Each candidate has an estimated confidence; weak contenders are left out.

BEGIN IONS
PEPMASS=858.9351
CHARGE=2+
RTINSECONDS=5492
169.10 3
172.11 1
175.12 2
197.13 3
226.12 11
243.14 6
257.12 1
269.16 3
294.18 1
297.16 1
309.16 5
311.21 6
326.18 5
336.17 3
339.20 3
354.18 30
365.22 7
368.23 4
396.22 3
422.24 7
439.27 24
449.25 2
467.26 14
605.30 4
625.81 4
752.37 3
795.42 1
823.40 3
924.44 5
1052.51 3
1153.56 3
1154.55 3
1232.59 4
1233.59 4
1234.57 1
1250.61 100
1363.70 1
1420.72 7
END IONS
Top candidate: AGPAGIPTQTAFSQNTR
Estimated confidence: 0.99
Modified residues: none
Molecular formula: C73H117N23O25
Bonds covered: 11 of 16
From protein: Dihydroxy-acid dehydratase (ilvD, Q9I6E0)
Taxon: Pseudomonas aeruginosa
Observed mass: 1715.856 Da
Order taken from the database: A1-P3, S13-T16
Annotated peaks: int. PA (169.10), y1 (175.12), b3 (226.12), a4 (269.16), b4 (297.16), a5 (326.18), b5-H2O (336.17), int. PAGI (339.20), b5 (354.18), a6 (439.27), b6-H2O (449.25), b6 (467.26), y5 (605.30), y11++ (625.81), y6 (752.37), y7 (823.40), y8 (924.44), y9 (1052.51), y10 (1153.56), y10 isotope (1154.55), y11-H2O (1232.59), y11-NH3 (1233.59), y11 (1250.61), y12 (1363.70), y13 (1420.72)

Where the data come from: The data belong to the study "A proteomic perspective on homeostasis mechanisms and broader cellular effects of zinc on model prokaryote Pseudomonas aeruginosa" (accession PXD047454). Taxon: Pseudomonas aeruginosa PAO1. Recorded for this sample: material: cells; medium: M9 minimal medium; time: 16 h (mid-log phase). enzyme=trypsin. The instrument in this experiment was Q Exactive.